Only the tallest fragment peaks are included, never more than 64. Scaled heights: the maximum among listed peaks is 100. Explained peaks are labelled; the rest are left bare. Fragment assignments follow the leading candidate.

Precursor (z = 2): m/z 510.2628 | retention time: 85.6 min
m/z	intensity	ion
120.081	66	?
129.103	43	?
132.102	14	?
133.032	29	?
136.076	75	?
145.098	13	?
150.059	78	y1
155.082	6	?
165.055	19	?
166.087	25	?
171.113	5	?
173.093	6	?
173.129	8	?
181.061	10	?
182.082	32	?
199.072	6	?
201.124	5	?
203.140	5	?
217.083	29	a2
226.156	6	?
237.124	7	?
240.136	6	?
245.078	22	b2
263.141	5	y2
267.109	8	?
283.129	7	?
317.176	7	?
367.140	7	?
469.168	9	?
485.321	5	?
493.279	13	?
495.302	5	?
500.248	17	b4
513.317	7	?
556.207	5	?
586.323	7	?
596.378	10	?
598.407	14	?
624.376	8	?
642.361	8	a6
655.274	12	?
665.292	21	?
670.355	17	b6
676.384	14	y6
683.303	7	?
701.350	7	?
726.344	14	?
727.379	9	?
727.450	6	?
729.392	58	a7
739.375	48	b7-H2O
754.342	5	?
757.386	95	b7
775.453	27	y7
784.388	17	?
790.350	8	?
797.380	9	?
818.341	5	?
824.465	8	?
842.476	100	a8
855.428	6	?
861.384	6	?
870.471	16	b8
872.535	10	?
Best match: DEVRLGSIM
Confidence: 99%
Precursor mass error: -0.7 ppm
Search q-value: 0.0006
Species: Homo sapiens
Residues whose order the peaks leave open: D1-E2, L5-G6

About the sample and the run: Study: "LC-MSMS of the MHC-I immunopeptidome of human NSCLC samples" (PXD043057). Source species: Homo sapiens. Conditions of this sample: material: lung tumor tissue; clinical group: non-small cell lung carcinoma; extract: MHC class I immunoprecipitation (W6/32), eluted peptides. Protease digestion: not performed. Tandem mass spectra were obtained on orbitrap.